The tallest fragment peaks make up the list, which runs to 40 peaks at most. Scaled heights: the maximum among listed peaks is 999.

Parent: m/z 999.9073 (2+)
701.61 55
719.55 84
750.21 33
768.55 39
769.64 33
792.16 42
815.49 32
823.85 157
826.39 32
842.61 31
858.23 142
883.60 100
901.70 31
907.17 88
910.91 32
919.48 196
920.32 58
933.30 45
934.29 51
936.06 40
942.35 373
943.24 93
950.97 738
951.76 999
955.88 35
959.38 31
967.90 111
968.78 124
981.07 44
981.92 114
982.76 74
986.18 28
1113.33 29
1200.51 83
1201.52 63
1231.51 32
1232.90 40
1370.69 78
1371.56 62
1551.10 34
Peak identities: y7 (768.55), y8 (883.60), y11 (1200.51), y13 (1370.69), y15^2+ (823.85), y16^2+ (907.17), b11 (1231.51), b7-98 (701.61), y16-98^2+ or a8 (858.23), precursor-98^2+ (950.97), y11 isotope (1201.52), y13 isotope (1371.56)
Possible identities:
* ADS[Phospho]FKGISDDDSTQTGM[Oxidation]K [0.95]
* ADSFKGIS[Phospho]DDDSTQTGM[Oxidation]K [0.05]
PTMs: phosphorylation on S3 and oxidation on M17 | Cleavages seen: 6 of 17 | Source protein: Type IV inositol polyphosphate 5-phosphatase 3 (IP5P3, Q8H0Z6) | Position in protein: 304-321 | Organism: Arabidopsis thaliana | Order not fixed by the main ion series: A1-D2, F4-K5, G6-I7, S8-D10, S12-K18

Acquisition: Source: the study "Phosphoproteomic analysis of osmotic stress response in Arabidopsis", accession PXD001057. Biological source: Arabidopsis thaliana. Sample conditions: strain: Columbia-0; genotype: wild type; time: 10 d growth, 5 min treatment; medium: modified Murashige and Skoog liquid medium with 1% sucrose; extract: soluble fraction, phosphopeptides enriched by TiO2; fraction: SCX fraction 8. Run on LTQ Orbitrap. Fragments were measured at unit resolution, so match them within 0.5 m/z.